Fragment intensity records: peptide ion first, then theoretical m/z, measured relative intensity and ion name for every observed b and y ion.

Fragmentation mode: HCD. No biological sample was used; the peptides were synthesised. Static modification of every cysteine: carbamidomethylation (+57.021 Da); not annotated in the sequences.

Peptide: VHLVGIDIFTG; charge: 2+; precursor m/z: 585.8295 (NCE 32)
<pre>
	177.0870 / 62 <y2>
	237.1346 / 32 <b2>
	324.1554 / 8 <y3>
	350.2187 / 39 <b3>
	367.7134 / 5 <b7 2+>
	449.2871 / 18 <b4>
	506.3085 / 13 <b5>
	619.3926 / 19 <b6>
	734.4196 / 100 <b7>
	847.5036 / 75 <b8>
	994.5720 / 20 <b9>
</pre>

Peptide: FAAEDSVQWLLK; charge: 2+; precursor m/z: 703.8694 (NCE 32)
<pre>
	147.1128 / 16 <y1>
	219.1128 / 100 <b2>
	260.1969 / 19 <y2>
	290.1499 / 26 <b3>
	373.2809 / 14 <y3>
	419.1925 / 5 <b4>
	534.2195 / 3 <b5>
	559.3602 / 27 <y4>
	687.4188 / 23 <y5>
	720.3199 / 1 <b7>
	786.4872 / 12 <y6>
	848.3785 / 1 <b8>
	873.5193 / 25 <y7>
	988.5462 / 47 <y8>
	1034.4578 / 1 <b9>
	1117.5887 / 30 <y9>
	1147.5419 / 1 <b10>
	1188.6259 / 49 <y10>
	1259.6631 / 13 <y11>
</pre>

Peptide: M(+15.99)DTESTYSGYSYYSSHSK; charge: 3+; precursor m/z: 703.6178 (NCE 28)
<pre>
	147.1128 / 5 <y1>
	234.1448 / 18 <y2>
	263.0696 / 66 <b2>
	354.6692 / 10 <y6 2+>
	364.1173 / 17 <b3>
	371.2037 / 14 <y3>
	436.2009 / 9 <y7 2+>
	458.2358 / 21 <y4>
	479.7169 / 27 <y8 2+>
	493.1599 / 16 <b4>
	545.2678 / 62 <y5>
	561.2485 / 15 <y9 2+>
	580.1919 / 3 <b5>
	589.7593 / 17 <y10 2+>
	633.2753 / 20 <y11 2+>
	681.2396 / 8 <b6>
	708.3311 / 100 <y6>
	714.8069 / 24 <y12 2+>
	765.3308 / 14 <y13 2+>
	808.8468 / 34 <y14 2+>
	844.3029 / 6 <b7>
	871.3945 / 70 <y7>
	873.3681 / 24 <y15 2+>
	923.8920 / 22 <y16 2+>
	958.4265 / 97 <y8>
	981.4054 / 10 <y17 2+>
	988.3564 / 10 <b9>
	1121.4899 / 17 <y9>
	1178.5112 / 32 <y10>
	1265.5433 / 37 <y11>
	1428.6067 / 4 <y12>
</pre>

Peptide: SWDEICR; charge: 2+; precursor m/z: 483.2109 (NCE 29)
<pre>
	175.1190 / 5 <y1>
	274.1186 / 21 <b2>
	335.1496 / 6 <y2>
	389.1456 / 4 <b3>
	448.2337 / 11 <y3>
	518.1882 / 1 <b4>
	577.2762 / 20 <y4>
	692.3032 / 100 <y5>
	878.3825 / 1 <y6>
</pre>

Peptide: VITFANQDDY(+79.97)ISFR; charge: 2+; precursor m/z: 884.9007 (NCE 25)
<pre>
	175.1190 / 8 <y1>
	213.1598 / 36 <b2>
	314.2074 / 30 <b3>
	322.1874 / 3 <y2>
	409.2194 / 38 <y3>
	461.2758 / 10 <b4>
	522.3035 / 16 <y4>
	532.3130 / 12 <b5>
	619.2479 / 18 <y9 2+>
	654.7665 / 24 <y10 2+>
	728.3007 / 47 <y11 2+>
	765.3331 / 17 <y5>
	774.4145 / 5 <b7>
	778.8245 / 87 <y12 2+>
	835.3665 / 9 <y13 2+>
	880.3600 / 24 <y6>
	995.3870 / 75 <y7>
	1123.4456 / 13 <y8>
	1237.4885 / 100 <y9>
	1308.5256 / 76 <y10>
	1455.5940 / 25 <y11>
	1556.6417 / 33 <y12>
</pre>

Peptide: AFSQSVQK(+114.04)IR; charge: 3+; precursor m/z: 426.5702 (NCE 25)
<pre>
	175.1190 / 20 <y1>
	219.1128 / 37 <b2>
	265.6741 / 2 <y3 2+>
	288.2030 / 34 <y2>
	306.1448 / 4 <b3>
	329.7034 / 7 <y4 2+>
	379.2376 / 4 <y5 2+>
	422.7536 / 8 <y6 2+>
	434.2034 / 2 <b4>
	486.7829 / 8 <y7 2+>
	495.7538 / 2 <b8 2+>
	521.2354 / 7 <b5>
	530.2989 / 54 <y8 2+>
	603.8331 / 17 <y9 2+>
	620.3038 / 2 <b6>
	658.3995 / 100 <y4>
	757.4679 / 22 <y5>
	844.4999 / 76 <y6>
	972.5585 / 2 <y7>
</pre>